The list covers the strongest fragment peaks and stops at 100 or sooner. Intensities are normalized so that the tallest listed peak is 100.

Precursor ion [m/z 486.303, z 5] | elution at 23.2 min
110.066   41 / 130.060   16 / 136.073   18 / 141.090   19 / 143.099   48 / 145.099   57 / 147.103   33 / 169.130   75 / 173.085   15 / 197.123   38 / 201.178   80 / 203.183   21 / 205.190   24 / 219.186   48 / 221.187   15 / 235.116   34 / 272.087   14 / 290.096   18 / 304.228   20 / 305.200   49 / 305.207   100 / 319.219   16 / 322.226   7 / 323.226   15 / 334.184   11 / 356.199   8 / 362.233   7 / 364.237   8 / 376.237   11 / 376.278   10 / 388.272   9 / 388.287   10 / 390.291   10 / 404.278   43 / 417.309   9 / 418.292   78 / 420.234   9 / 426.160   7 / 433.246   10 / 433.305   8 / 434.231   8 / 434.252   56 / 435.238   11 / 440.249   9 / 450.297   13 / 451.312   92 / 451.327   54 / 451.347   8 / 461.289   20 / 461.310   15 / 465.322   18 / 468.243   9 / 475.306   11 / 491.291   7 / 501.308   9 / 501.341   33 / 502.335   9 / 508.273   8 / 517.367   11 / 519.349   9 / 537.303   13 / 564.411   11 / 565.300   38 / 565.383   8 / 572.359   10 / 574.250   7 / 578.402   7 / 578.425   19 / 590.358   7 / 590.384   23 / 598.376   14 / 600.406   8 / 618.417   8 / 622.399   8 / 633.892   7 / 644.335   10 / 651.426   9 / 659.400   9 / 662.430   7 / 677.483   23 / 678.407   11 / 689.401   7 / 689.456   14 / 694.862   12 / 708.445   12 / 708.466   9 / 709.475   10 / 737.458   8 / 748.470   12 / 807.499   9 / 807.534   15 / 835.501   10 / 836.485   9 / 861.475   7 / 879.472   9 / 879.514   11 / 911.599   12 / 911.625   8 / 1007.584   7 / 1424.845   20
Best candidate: [+304.2054]-ITASSDLK[+304.2054]PVVGSIK[+304.2054]
Est. probability: 0.99
PTMs: an iTRAQ 8-plex tag on the N-terminus, an iTRAQ 8-plex tag on K8 and an iTRAQ 8-plex tag on K15; Calculated mass: 2426.4876 Da; Explained intensity: 18%; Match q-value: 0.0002; Protein match: Pectinesterase (Ahy_A05g025042, A0A445D7V0); Position in protein: 438-452; Observed mass: 2426.479 Da; Order not fixed by the main ion series: S4-D6, L7-K8, P9-V10
Fragment ions: b1 (418.292), y1-H2O (433.305), y1 (451.312), b2-H2O (501.341), y7++ (502.335), b2 (519.349), y2 (564.411), b3 (590.384), y3 (651.426), b4-H2O (659.400), y4 (708.445), y8-H2O++ (709.475), y5 (807.534), b6-H2O (861.475), b6 (879.472), b8 (1424.845)

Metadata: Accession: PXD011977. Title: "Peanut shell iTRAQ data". Origin (species): Arachis hypogaea. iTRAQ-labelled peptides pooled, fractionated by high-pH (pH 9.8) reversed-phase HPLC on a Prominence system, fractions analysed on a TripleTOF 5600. Recorded for this sample: run type: fraction series; material: shell; extract: high-pH reversed-phase peptide fraction; itraq channels: mixed treatment conditions. Proteins were cut into peptides with trypsin. Instrument for these spectra: TripleTOF 5600.